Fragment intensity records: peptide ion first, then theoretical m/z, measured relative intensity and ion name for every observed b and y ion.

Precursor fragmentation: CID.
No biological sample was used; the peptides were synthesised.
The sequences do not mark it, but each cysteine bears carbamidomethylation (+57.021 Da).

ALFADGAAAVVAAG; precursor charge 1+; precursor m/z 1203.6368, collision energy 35
646.320 = 1 = b7, 717.357 = 3 = b8, 788.394 = 8 = b9, 887.462 = 29 = b10, 986.531 = 34 = b11, 1057.568 = 47 = b12, 1128.605 = 100 = b13

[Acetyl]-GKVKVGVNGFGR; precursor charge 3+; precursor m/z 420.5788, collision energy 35
175.119 = 4 = y1, 228.134 = 8 = b2, 232.140 = 8 = y2, 275.640 = 2 = y5^2, 277.687 = 5 = b5^2, 306.197 = 2 = b6^2, 325.174 = 1 = y6^2, 327.203 = 15 = b3
353.685 = 1 = y7^2, 355.732 = 8 = b7^2, 379.209 = 12 = y3, 403.219 = 8 = y8^2, 412.753 = 8 = b8^2, 436.230 = 40 = y4, 441.264 = 2 = b9^2, 455.298 = 6 = b4
467.267 = 41 = y9^2, 514.798 = 2 = b10^2, 516.801 = 100 = y10^2, 543.309 = 21 = b11^2, 550.273 = 36 = y5, 554.366 = 4 = b5, 580.849 = 3 = y11^2, 611.388 = 6 = b6
649.342 = 2 = y6, 706.363 = 8 = y7, 710.456 = 7 = b7, 805.432 = 11 = y8

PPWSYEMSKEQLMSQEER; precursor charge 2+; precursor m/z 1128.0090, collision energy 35
381.192 = 7 = b3, 433.204 = 3 = y3, 468.224 = 10 = b4, 561.263 = 10 = y4, 618.274 = 2 = b10^2, 631.287 = 8 = b5, 639.311 = 3 = y10^2, 648.295 = 36 = y5
682.303 = 3 = b11^2, 738.845 = 4 = b12^2, 748.348 = 5 = y12^2, 760.330 = 20 = b6, 779.335 = 36 = y6, 804.365 = 2 = b13^2, 812.869 = 3 = y13^2, 891.371 = 15 = b7
892.419 = 42 = y7, 894.401 = 6 = y14^2, 911.911 = 2 = b15^2, 937.917 = 10 = y15^2, 978.403 = 15 = b8, 1020.478 = 48 = y8, 1030.956 = 30 = y16^2, 1079.483 = 100 = y17^2
1106.498 = 39 = b9, 1149.521 = 53 = y9, 1235.540 = 20 = b10, 1277.615 = 31 = y10, 1363.599 = 17 = b11, 1364.647 = 68 = y11, 1476.683 = 16 = b12, 1495.688 = 55 = y12
1607.723 = 22 = b13, 1624.731 = 30 = y13, 1694.755 = 4 = b14, 1787.794 = 11 = y14, 1822.814 = 3 = b15, 1874.826 = 14 = y15, 1951.856 = 11 = b16

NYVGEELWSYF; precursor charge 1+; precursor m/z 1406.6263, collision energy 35
563.246 = 3 = b5, 602.261 = 5 = y4, 692.289 = 10 = b6, 715.345 = 5 = y5, 805.373 = 24 = b7, 844.388 = 5 = y6, 973.430 = 17 = y7, 991.452 = 67 = b8
1030.452 = 8 = y8, 1078.484 = 56 = b9, 1129.520 = 19 = y9, 1241.547 = 100 = b10, 1292.583 = 5 = y10

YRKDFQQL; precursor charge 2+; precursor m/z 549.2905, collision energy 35
260.160 = 21 = y2, 320.172 = 26 = b2, 355.685 = 4 = b5^2, 388.219 = 11 = y3, 389.708 = 4 = y6^2, 419.714 = 50 = b6^2, 448.267 = 16 = b3, 467.759 = 26 = y7^2
483.743 = 90 = b7^2, 535.287 = 14 = y4, 563.294 = 51 = b4, 710.362 = 31 = b5, 778.409 = 18 = y6, 838.421 = 100 = b6, 934.510 = 2 = y7, 966.479 = 2 = b7

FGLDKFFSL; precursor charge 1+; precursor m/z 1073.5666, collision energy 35
433.208 = 16 = b4, 513.271 = 1 = y4, 561.303 = 21 = b5, 641.366 = 13 = y5, 708.372 = 78 = b6, 756.393 = 6 = y6, 855.440 = 100 = b7, 869.477 = 2 = y7
926.498 = 4 = y8, 942.472 = 91 = b8

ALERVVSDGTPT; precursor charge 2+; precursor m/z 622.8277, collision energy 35
217.118 = 39 = y2, 318.166 = 1 = y3, 375.187 = 1 = y4, 470.272 = 2 = b4, 490.214 = 6 = y5, 514.772 = 4 = b10^2, 530.767 = 1 = y10^2, 563.299 = 11 = b11^2
569.341 = 3 = b5, 577.246 = 16 = y6, 587.309 = 2 = y11^2, 668.409 = 20 = b6, 676.315 = 2 = y7, 755.441 = 6 = b7, 870.468 = 6 = b8, 927.489 = 2 = b9
1028.537 = 100 = b10

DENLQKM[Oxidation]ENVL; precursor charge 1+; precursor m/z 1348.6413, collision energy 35
472.204 = 8 = b4, 600.262 = 12 = b5, 728.357 = 16 = b6, 749.386 = 22 = y6, 875.393 = 19 = b7, 877.445 = 7 = y7, 990.529 = 8 = y8, 1004.435 = 26 = b8
1104.572 = 22 = y9, 1118.478 = 33 = b9, 1217.547 = 100 = b10, 1233.614 = 35 = y10

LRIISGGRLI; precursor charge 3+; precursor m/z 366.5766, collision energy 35
132.102 = 4 = y1, 229.658 = 4 = y4^2, 248.684 = 19 = b4^2, 258.169 = 67 = y5^2, 270.192 = 8 = b2, 292.200 = 71 = b5^2, 301.685 = 48 = y6^2, 320.711 = 21 = b6^2
349.221 = 100 = b7^2, 358.227 = 29 = y7^2, 383.277 = 8 = b3, 427.272 = 2 = b8^2, 458.309 = 21 = y4, 483.814 = 25 = b9^2, 492.819 = 15 = y9^2, 496.361 = 33 = b4
515.330 = 65 = y5, 583.393 = 29 = b5, 602.362 = 40 = y6